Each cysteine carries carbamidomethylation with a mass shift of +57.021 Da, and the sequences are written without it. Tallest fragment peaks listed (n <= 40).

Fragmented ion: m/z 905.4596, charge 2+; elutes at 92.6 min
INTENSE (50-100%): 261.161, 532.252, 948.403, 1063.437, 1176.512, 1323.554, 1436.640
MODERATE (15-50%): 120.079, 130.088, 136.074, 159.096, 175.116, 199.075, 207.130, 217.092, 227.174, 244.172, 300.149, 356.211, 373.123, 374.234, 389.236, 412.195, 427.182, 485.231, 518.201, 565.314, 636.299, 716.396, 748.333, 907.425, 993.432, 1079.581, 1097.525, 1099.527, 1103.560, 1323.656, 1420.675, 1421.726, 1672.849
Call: ILFIFIDSDVDDNQR - 99%
Monoisotopic mass: 1808.8945 Da
Precursor mass error: +5.6 ppm
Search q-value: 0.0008
Order not shown by the fragments: I4-F5, S8-D11, D12-Q14
Peak assignments: y1 (175.116); y4 (532.252); y8 (948.403); y9 (1063.437); y10 (1176.512); y12 (1436.640); b2 (227.174); imm F (120.079)

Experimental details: Organism(s): Cyprinus carpio. Experimental condition: material: skin mucus; treatment: Ichthyophthirius multifiliis exposure by cohabitation; time: 1 day post-exposure; group: exposed 1 day. Protein digestion was performed with trypsin. Source instrument: TripleTOF 5600.